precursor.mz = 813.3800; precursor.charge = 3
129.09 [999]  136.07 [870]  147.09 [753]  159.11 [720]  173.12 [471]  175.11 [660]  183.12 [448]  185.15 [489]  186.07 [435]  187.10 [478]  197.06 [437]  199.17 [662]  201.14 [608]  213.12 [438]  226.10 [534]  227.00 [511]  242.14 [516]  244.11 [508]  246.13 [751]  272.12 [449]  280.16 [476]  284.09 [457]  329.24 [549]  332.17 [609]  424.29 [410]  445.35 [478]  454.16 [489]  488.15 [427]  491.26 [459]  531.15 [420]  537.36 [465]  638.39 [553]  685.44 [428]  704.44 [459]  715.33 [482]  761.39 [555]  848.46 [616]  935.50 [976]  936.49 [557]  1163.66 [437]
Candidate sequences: unassigned

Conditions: Sample species: Mus musculus. The instrument was Orbitrap Fusion Lumos. Fragment m/z values are accurate only to about 0.5.